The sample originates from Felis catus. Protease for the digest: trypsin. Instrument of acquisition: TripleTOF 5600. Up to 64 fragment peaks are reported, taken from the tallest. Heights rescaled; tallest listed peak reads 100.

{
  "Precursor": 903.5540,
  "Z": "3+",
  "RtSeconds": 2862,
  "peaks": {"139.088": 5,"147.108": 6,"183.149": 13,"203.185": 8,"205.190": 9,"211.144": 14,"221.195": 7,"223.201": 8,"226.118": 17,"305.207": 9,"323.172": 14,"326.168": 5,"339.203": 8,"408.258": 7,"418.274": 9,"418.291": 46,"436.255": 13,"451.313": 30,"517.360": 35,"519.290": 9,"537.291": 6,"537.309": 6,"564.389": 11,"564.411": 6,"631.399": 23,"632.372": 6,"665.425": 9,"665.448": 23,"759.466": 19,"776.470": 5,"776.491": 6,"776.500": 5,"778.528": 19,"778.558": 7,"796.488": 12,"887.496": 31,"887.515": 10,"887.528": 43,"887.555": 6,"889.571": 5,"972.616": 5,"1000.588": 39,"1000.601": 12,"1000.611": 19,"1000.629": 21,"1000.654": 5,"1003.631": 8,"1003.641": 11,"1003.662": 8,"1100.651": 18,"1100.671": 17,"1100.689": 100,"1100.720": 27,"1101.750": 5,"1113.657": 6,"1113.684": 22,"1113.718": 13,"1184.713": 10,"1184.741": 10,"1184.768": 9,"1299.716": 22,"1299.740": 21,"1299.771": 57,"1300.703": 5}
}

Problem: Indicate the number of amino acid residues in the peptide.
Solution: A total of 19 residues.

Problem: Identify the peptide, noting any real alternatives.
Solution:
- [+304.2054]-LVNQQLLADPLVPPQLTIK[+304.2054] (99%)

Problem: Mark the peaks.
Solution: 1100.689: y7 | 1299.771: b9 | 418.291: b1 | 887.528: b5 | 517.360: b2 | 451.313: y1 | 665.448: y3 | 631.399: b3 | 1113.684: b7 | 778.528: y4 | 759.466: b4 | 1000.611: b6 | 226.118: internal PQ | 323.172: internal PPQ | 211.144: internal PL | 183.149: internal PL-CO | 436.255: internal PPQL | 1003.641: y6 | 1184.741: b8 | 339.203: internal PQL | 564.411: y2 | 632.372: internal PLVPPQ | 889.571: y5-NH3 | 326.168: internal DPL | 972.616: a6

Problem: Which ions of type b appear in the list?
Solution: b1, b2, b3, b4, b5, b6, b7, b8 and b9.

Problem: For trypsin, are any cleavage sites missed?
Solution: No.

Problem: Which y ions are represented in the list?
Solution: y1, y2, y3, y4, y6 and y7.